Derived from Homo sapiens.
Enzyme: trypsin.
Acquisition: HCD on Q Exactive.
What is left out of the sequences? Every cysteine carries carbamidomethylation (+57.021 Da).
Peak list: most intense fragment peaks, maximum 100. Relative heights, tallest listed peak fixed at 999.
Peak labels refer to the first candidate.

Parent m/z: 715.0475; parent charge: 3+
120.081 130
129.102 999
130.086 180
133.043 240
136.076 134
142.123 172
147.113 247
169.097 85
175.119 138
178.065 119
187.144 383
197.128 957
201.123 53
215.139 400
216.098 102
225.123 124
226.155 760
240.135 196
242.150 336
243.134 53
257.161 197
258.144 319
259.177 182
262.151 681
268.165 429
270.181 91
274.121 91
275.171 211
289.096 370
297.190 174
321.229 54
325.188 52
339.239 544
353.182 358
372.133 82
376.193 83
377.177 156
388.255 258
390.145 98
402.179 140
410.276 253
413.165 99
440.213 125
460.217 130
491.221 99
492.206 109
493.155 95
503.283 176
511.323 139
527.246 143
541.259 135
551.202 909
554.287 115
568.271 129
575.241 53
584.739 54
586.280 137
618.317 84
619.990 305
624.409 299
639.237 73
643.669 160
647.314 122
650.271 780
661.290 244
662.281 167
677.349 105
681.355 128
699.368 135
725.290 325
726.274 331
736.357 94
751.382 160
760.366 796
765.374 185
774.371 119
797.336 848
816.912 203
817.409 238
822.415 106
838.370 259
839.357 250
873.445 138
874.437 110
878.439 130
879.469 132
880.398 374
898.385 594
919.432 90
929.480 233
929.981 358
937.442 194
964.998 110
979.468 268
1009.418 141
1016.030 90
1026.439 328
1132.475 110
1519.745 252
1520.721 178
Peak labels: [(147.11, "y1 +K"), (275.17, "y2 +Q"), (388.26, "y3 +I"), (503.28, "y4 +D"), (618.32, "y5 +D"), (765.37, "y6 +F"), (880.40, "y7 +D"), (979.47, "y8 +V"), (554.29, "y9^2+ +K"), (647.31, "y11^2+ +GE"), (1519.75, "y13 +PE"), (760.37, "y13^2+"), (816.91, "y14^2+ +I"), (929.48, "y16^2+ +PK"), (619.99, "y16^3+"), (965.00, "y17^2+ +A"), (643.67, "y17^3+"), (677.35, "y18^3+ +T"), (215.14, "b2 +LT"), (511.32, "b5 +APK"), (624.41, "b6 +I"), (878.44, "b16^2+"), (129.10, "y1-18"), (130.09, "y1-17"), (257.16, "y2-18"), (258.14, "y2-17"), (197.13, "b2-18"), (268.17, "b3-18"), (187.14, "a2"), (297.19, "int(APK)"), (339.24, "int(PKI)"), (410.28, "int(APKI)"), (413.17, "int(PEGE)"), (493.16, "int(DFDD)"), (541.26, "int(PEGEK)"), (120.08, "immonium F"), (817.41, "y14^2+ iso1"), (929.98, "y16^2+ iso1")]
Proposed sequence: LTAPKIPEGEKVDFDDIQK
Posterior probability: 99%
Theoretical neutral mass: 2142.1208 Da | Precursor error: -0.1 ppm | Cleavages seen: 15 of 18 | Organism: Homo sapiens | Precursor neutral mass: 2142.121 Da